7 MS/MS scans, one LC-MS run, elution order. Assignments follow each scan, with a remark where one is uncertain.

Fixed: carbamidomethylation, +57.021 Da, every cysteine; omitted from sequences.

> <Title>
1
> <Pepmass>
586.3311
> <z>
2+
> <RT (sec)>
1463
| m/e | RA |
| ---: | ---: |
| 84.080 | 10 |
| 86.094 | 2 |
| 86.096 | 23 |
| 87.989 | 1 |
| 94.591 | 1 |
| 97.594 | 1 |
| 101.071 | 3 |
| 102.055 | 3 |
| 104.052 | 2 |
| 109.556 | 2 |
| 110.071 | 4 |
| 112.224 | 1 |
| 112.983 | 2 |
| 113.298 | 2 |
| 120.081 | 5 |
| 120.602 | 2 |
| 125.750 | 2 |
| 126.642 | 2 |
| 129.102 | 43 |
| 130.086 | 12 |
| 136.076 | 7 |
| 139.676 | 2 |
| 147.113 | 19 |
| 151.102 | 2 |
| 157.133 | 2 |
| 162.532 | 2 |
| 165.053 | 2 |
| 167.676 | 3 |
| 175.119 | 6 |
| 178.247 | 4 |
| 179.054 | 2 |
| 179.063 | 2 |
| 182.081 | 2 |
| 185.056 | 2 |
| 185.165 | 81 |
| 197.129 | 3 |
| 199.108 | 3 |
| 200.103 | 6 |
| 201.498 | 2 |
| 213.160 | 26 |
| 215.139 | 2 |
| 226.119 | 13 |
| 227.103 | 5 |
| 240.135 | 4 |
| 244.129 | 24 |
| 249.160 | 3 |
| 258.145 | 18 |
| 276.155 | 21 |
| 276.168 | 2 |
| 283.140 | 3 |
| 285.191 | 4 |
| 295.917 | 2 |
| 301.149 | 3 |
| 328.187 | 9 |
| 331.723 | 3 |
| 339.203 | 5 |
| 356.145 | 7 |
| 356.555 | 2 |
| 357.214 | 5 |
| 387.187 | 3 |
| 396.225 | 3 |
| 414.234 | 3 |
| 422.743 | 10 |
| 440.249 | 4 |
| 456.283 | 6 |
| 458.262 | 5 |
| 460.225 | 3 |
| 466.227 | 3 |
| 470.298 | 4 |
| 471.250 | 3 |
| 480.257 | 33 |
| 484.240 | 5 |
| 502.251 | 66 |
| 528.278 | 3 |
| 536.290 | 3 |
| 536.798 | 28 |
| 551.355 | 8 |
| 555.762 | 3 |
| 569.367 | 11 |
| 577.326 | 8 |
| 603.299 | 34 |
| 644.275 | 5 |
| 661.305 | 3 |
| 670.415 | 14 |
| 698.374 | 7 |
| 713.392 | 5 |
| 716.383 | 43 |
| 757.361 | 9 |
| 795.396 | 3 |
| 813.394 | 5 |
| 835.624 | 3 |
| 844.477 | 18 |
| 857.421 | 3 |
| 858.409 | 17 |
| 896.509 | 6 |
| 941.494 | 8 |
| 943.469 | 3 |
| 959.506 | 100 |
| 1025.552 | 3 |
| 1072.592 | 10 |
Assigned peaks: {"y1": 147.113, "y2": 276.155, "y4": 502.251, "y5": 603.299, "y6": 716.383, "y7": 844.477, "y7++": 422.743, "y8": 959.506, "y8++": 480.257, "y9": 1072.592, "y9++": 536.798, "b2": 213.160, "b3": 328.187, "b4": 456.283, "b5": 569.367, "b6": 670.415, "b8": 896.509, "b9": 1025.552, "y1-H2O": 129.102, "y1-NH3": 130.086, "y2-H2O": 258.145, "y3-H2O": 387.187, "y4-H2O": 484.240, "y6-H2O": 698.374, "y8-H2O": 941.494, "y8-H2O++": 471.250, "b5-H2O": 551.355, "b8-NH3++": 440.249, "a2": 185.165, "parent-H2O++": 577.326, "internal LT-H2O": 197.129, "internal TP": 199.108, "internal LT": 215.139, "internal PE": 227.103, "internal DK": 244.129, "internal PEE": 356.145, "internal IDK": 357.214, "internal DKLT": 458.262, "internal IDKL": 470.298, "imm. K-NH3": 84.080, "imm. L/I": 86.096, "imm. E": 102.055}
Peptide: VIDKLTPEEK
P(correct): 99%

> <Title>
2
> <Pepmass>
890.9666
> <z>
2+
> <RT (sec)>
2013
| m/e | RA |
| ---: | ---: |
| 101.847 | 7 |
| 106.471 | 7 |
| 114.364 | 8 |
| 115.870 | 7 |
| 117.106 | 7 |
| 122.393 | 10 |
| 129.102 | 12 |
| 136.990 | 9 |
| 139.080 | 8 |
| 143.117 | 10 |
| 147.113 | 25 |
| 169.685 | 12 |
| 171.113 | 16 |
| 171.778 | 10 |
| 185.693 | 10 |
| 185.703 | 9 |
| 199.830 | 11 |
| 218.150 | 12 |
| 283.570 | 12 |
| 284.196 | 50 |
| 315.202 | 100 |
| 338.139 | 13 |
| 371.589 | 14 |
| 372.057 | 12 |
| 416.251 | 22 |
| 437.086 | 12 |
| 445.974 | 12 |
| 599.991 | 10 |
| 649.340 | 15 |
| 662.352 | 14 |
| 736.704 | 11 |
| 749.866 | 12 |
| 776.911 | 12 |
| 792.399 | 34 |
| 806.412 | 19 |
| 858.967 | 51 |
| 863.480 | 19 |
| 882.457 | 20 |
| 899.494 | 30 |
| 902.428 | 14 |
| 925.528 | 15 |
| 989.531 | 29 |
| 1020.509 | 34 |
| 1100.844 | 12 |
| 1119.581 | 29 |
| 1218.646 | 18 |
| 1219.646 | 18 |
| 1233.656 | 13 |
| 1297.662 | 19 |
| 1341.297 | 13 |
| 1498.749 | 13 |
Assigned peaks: {"y1": 147.113, "y2": 218.150, "y3": 315.202, "y4": 416.251, "y6": 662.352, "y9": 989.531, "y12": 1297.662, "b2": 171.113, "b3": 284.196, "b8": 792.399, "b10": 1020.509, "b11": 1119.581, "b12": 1218.646, "y1-H2O": 129.102, "y9-CH4SO": 925.528, "y12-CH4SO": 1233.656, "a2": 143.117, "parent-CH4SO++": 858.967, "parent-NH3++": 882.457, "b12 13C": 1219.646}
Peptide: GLLAT[+27.9949]GNHVEVVM[+15.9949]TPAK
P(correct): 85%

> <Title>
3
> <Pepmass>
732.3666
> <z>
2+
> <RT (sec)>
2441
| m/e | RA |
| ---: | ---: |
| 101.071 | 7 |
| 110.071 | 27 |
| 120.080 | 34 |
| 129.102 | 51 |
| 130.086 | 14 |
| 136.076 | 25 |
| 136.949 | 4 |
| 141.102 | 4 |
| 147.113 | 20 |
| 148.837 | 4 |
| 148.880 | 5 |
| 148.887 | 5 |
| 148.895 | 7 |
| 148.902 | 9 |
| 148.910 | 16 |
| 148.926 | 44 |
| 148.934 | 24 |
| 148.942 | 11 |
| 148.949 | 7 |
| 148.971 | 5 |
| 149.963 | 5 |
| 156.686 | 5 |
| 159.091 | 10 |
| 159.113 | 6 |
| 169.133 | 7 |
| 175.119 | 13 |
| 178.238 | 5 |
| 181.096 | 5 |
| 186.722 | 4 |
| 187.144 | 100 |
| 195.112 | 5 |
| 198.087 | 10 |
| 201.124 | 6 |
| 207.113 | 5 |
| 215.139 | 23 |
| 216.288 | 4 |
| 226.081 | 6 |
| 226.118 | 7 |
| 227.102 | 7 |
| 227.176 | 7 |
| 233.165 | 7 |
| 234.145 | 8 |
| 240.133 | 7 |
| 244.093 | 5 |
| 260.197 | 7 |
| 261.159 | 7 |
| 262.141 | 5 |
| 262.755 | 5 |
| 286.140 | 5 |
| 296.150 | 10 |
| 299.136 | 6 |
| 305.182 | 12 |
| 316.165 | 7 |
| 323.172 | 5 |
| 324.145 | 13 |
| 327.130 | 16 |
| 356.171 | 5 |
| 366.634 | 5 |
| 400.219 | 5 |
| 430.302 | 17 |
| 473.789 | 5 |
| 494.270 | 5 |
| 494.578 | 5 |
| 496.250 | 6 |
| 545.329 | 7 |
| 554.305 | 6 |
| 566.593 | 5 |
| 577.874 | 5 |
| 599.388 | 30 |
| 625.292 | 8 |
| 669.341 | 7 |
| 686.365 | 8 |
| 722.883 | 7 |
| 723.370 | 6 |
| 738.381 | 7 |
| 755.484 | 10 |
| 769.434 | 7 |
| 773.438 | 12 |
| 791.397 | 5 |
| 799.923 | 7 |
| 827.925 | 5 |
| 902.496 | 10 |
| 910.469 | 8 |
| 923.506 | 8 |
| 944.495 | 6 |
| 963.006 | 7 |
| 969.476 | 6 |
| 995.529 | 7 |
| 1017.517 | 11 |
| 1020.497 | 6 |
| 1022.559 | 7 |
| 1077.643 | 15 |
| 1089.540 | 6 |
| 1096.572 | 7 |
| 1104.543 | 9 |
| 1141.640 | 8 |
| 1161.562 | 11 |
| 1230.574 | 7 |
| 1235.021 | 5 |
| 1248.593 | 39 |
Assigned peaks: {"y1": 147.113, "y2": 260.197, "y4": 430.302, "y5": 545.329, "y7": 773.438, "y9": 1017.517, "y10": 1104.543, "y11": 1161.562, "y12": 1248.593, "b2": 215.139, "y1-H2O": 129.102, "y1-NH3": 130.086, "y12-H2O": 1230.574, "a2": 187.144, "internal IDG": 286.140}
Peptide: TISGSDEDIDGLIK with an M+1 precursor
P(correct): 99%

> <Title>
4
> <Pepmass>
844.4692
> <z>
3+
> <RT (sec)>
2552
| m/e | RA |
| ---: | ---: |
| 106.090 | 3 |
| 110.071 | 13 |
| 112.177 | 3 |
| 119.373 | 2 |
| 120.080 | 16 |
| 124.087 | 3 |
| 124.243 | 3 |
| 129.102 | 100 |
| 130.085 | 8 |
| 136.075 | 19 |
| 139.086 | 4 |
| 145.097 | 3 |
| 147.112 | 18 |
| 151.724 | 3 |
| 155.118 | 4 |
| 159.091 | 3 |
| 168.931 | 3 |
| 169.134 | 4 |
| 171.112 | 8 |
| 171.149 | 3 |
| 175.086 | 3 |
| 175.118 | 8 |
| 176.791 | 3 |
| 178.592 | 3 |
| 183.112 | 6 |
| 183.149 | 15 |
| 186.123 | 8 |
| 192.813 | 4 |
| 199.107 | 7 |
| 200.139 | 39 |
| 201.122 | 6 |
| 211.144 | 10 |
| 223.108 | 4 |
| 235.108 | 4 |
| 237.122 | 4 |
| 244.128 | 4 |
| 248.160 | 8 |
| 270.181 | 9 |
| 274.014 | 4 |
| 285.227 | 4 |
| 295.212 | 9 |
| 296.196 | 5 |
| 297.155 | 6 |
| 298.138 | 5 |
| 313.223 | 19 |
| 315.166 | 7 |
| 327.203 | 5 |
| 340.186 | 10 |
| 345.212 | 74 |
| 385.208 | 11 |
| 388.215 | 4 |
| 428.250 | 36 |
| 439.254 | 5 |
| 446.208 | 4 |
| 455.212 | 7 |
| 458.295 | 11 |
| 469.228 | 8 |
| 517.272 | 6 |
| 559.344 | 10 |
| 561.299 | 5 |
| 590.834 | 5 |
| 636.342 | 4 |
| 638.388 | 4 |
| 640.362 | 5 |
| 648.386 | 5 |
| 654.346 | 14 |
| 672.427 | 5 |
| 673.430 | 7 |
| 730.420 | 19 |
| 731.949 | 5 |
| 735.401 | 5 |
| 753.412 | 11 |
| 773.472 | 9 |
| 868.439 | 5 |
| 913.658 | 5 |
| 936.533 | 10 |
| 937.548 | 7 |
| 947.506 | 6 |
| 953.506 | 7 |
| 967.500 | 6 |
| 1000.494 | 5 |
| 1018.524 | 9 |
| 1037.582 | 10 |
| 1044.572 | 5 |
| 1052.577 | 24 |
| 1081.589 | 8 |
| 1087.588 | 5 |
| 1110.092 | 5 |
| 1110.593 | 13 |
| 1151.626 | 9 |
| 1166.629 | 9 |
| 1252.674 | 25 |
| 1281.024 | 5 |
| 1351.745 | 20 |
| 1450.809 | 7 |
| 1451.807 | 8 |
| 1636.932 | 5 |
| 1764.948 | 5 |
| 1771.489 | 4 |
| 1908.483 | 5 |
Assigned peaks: {"y1": 147.112, "y2": 248.160, "y3": 345.212, "y4": 458.295, "y5": 559.344, "y6": 672.427, "y7": 773.472, "y8": 936.533, "y9": 1037.582, "y10": 1151.626, "y11": 1252.674, "y12": 1351.745, "y13": 1450.809, "y16": 1764.948, "y17++": 947.506, "y19++": 1052.577, "y20++": 1110.092, "y21++": 1166.629, "b2": 200.139, "b3": 313.223, "b4": 428.250, "b6": 638.388, "b10": 1081.589, "b11++": 590.834, "b12++": 640.362, "y1-H2O": 129.102, "y1-NH3": 130.085, "y3-H2O": 327.203, "b2-NH3": 183.112, "b3-H2O": 295.212, "b3-NH3": 296.196, "a3": 285.227, "internal PT-CO": 171.112, "internal PL-CO": 183.149, "internal GK": 186.123, "internal PT": 199.107, "internal VT": 201.122, "internal PL": 211.144, "internal EGK-H2O": 297.155, "internal EGK": 315.166, "internal PLQ[+0.9840]": 340.186, "internal IDPL": 439.254, "internal DPLQ[+0.9840]": 455.212, "internal PLQ[+0.9840]E": 469.228, "internal PLQ[+0.9840]EGK": 654.346, "imm. Y": 136.075, "y13 13C": 1451.807}
Peptide: AKIDPLQ[+0.9840]EGKVVTNTYTLTLPTK
P(correct): 95%

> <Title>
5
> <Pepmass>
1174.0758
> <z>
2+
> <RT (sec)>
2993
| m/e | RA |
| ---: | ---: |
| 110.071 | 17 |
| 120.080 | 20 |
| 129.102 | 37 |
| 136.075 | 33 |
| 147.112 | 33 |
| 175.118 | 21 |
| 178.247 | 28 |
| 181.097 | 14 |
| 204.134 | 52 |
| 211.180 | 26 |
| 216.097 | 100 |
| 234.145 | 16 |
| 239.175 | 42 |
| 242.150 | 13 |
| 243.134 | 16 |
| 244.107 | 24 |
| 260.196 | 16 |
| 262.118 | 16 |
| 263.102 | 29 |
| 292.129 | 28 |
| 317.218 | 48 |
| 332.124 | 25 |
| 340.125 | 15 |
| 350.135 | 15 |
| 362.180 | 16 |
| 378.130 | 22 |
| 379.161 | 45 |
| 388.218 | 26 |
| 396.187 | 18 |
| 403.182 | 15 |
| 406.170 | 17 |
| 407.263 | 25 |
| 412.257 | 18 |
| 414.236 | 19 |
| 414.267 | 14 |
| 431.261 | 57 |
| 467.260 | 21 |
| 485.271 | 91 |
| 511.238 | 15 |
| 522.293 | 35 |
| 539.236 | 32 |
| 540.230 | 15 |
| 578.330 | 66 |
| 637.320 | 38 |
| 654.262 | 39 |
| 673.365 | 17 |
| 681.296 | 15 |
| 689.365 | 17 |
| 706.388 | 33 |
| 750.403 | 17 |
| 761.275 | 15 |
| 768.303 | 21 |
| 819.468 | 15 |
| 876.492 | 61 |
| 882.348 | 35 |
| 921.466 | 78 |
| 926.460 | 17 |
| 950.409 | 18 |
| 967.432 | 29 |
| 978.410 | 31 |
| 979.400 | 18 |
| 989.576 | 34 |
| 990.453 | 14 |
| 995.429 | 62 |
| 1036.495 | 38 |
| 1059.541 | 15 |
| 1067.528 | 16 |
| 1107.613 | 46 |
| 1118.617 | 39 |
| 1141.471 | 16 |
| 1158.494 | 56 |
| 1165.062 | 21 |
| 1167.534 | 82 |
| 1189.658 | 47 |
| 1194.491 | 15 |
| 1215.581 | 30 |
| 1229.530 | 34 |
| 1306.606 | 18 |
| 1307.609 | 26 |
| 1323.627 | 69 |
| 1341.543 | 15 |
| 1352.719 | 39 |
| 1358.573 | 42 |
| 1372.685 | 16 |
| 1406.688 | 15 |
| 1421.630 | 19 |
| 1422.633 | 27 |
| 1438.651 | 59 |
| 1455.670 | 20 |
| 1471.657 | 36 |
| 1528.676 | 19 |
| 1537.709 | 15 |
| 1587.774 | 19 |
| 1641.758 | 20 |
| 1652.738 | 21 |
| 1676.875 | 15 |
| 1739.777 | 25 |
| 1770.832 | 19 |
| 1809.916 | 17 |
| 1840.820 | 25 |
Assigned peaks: no ion series assigned
Peptide: no peptide assigned

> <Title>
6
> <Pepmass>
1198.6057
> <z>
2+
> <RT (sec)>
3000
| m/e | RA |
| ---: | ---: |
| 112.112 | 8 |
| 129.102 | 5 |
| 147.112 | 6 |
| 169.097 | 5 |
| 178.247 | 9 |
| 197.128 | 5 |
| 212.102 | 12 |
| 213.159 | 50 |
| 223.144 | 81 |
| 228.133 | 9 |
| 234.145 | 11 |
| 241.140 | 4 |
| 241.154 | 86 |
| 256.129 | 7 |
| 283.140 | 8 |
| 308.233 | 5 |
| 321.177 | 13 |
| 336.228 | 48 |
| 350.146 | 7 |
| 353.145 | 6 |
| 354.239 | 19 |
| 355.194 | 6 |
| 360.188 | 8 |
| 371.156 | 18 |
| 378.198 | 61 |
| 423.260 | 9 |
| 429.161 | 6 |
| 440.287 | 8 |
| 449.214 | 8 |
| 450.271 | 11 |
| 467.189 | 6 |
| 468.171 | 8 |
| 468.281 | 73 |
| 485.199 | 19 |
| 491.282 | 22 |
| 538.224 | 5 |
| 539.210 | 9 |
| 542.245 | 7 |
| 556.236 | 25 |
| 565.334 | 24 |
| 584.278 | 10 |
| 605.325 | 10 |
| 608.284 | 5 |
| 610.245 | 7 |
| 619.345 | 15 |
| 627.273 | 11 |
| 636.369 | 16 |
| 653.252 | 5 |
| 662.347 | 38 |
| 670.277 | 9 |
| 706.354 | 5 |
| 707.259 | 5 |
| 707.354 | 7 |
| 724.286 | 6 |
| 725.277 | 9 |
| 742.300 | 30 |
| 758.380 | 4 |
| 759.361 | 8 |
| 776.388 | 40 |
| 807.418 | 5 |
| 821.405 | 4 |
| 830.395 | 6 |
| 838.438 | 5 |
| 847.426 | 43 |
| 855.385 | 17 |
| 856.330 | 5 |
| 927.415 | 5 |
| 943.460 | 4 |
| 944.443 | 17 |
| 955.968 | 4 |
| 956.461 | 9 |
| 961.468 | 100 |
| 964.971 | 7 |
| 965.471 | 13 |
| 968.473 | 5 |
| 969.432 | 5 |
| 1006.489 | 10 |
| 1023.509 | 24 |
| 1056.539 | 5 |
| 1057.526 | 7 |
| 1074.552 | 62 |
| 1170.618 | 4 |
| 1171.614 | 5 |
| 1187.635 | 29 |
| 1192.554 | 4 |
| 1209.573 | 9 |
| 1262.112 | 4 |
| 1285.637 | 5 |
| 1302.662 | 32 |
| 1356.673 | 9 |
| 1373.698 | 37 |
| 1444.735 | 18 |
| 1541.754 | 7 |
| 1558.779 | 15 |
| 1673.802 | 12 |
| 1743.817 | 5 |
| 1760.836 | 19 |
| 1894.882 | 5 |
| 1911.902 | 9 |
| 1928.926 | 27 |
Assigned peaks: {"y1": 147.112, "y2": 234.145, "y3": 321.177, "y4": 378.198, "y5": 491.282, "y6": 605.325, "y7": 662.347, "y8": 776.388, "y9": 847.426, "y10": 961.468, "y11": 1074.552, "y12": 1187.635, "y13": 1302.662, "y14": 1373.698, "y15": 1444.735, "y16": 1558.779, "y17": 1673.802, "y18": 1760.836, "y20": 1928.926, "y20++": 964.971, "b2": 241.154, "b3": 354.239, "b4": 468.281, "b5": 565.334, "b6": 636.369, "b10": 1023.509, "b12": 1209.573, "y1-H2O": 129.102, "y4-H2O": 360.188, "y8-H2O": 758.380, "y8-NH3": 759.361, "y9-NH3": 830.395, "y10-H2O": 943.460, "y10-NH3": 944.443, "y11-H2O": 1056.539, "y11-NH3": 1057.526, "y12-NH3": 1170.618, "y13-NH3": 1285.637, "y14-NH3": 1356.673, "y16-NH3": 1541.754, "y18-NH3": 1743.817, "y20-NH3": 1911.902, "y20-H2O++": 955.968, "y20-NH3++": 956.461, "b2-H2O": 223.144, "b3-H2O": 336.228, "b4-H2O": 450.271, "b6-NH3": 619.345, "b8-NH3": 821.405, "b10-NH3": 1006.489, "b12-NH3": 1192.554, "a1": 112.112, "a2": 213.159, "a4": 440.287, "internal PA": 169.097, "internal NP": 212.102, "internal IN": 228.133, "internal PAS": 256.129, "internal NPA": 283.140, "internal PASD": 371.156, "internal PASDN": 485.199, "internal PASDNA": 556.236, "y20++ 13C": 965.471, "y12-NH3 13C": 1171.614}
Peptide: [+26.0157]-ITINPASDNAADIINANGNIGSSK
P(correct): 80%

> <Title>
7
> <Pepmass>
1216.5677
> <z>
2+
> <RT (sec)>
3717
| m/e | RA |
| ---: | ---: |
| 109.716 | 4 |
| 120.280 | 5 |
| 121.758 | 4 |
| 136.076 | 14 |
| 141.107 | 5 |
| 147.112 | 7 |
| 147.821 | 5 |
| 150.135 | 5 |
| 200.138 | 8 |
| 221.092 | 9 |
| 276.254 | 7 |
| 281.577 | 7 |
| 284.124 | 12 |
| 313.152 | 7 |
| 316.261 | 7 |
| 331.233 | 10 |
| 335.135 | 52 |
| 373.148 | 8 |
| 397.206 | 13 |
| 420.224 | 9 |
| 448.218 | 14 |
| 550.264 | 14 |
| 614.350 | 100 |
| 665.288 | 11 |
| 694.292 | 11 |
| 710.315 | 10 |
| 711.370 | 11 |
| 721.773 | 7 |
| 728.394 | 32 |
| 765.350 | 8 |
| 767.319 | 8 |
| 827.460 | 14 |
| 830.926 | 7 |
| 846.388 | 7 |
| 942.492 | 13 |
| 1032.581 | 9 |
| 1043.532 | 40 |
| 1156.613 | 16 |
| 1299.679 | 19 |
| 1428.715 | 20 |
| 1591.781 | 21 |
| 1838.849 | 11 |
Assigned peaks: {"y1": 147.112, "y3": 331.233, "y6": 614.350, "y7": 728.394, "y8": 827.460, "y9": 942.492, "y10": 1043.532, "y11": 1156.613, "y12": 1299.679, "y13": 1428.715, "y14": 1591.781, "b2": 221.092, "b3": 335.135, "b4": 448.218, "b6": 710.315, "y2-H2O": 200.138, "y7-NH3": 711.370, "a4": 420.224, "internal PGE": 284.124, "internal PGEL": 397.206, "imm. Y": 136.076}
Peptide: YGNLFDMYEE[+14.0157]ITDVNPGELAK
P(correct): 85%

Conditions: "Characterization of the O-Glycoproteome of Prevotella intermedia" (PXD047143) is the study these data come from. The origin of the sample is Prevotella intermedia ATCC 25611 = DSM 20706. Prevotella intermedia was fractionated into membrane, soluble, detergent-extracted inner membrane and outer membrane vesicle samples to characterise its O-glycoproteome. Some membrane and vesicle samples were partially deglycosylated with trifluoromethanesulfonic acid. Proteins were separated by SDS-PAGE into 12 gel segments, digested and analysed by LC-MS/MS. Digestion protease: trypsin. Tandem mass spectra were obtained on Orbitrap Fusion Lumos.